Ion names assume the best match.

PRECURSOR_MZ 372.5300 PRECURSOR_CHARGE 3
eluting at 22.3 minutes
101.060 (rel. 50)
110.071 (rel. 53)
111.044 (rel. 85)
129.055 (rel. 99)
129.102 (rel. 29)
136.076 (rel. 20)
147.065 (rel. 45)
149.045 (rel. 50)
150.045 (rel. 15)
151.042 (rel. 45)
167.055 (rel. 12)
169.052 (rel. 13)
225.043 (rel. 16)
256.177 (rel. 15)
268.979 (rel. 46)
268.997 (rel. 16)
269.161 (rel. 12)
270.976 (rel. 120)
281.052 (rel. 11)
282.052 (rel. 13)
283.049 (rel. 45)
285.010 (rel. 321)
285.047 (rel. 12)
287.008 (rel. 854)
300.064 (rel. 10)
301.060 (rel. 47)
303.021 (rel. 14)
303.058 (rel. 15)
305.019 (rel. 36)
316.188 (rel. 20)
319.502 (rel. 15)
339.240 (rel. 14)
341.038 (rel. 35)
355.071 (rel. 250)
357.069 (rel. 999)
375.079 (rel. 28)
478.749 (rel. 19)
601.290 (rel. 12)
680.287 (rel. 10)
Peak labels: 269.161 = y2 | 110.071 = imm. H | 136.076 = imm. Y
Best match: GPRKGYMGHL (tentative, 60%)
Neutral mass: 1114.568 Da

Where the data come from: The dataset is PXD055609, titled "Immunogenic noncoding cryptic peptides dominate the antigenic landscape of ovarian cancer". Source organism: Homo sapiens. The sample: clinical group: metastatic ovarian cancer; extract: HLA class I immunopeptidome. Was there a digestion step? No, the peptides were measured without protease treatment. The instrument was Orbitrap Eclipse, and the fragmentation method was HCD.